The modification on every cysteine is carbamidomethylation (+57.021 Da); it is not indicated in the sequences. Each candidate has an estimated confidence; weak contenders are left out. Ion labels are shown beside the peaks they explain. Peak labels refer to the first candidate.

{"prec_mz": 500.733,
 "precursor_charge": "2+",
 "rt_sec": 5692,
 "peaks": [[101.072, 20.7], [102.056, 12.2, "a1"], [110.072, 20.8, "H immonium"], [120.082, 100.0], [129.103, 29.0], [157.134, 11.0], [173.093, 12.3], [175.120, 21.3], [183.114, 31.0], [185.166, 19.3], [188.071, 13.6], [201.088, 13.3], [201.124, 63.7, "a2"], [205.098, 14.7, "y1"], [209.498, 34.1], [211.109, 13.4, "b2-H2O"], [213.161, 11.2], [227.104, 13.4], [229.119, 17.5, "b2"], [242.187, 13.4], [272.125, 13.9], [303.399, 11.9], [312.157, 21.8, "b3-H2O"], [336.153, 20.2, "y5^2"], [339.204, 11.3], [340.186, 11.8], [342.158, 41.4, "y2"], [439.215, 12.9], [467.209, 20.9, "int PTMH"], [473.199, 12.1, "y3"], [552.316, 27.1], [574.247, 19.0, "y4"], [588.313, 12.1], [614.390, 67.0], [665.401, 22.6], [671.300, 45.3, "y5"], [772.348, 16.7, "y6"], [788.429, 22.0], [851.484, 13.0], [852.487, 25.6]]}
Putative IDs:
* EVTPTMHW (prob. 99%)
Calculated monoisotopic mass: 999.4484 Da | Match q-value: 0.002 | Protein match: Fat body protein 2 (Fbp2, P54398) | Taxon: Drosophila melanogaster | Precursor neutral mass: 999.451 Da | Cleavage: one end was not made by the enzyme | Order not fixed by the main ion series: E1-V2

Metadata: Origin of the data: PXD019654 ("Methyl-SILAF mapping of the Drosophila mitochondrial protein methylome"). Sampled organism(s): Drosophila melanogaster. The protein sample was treated with trypsin for digestion. Fragment ions were generated by HCD.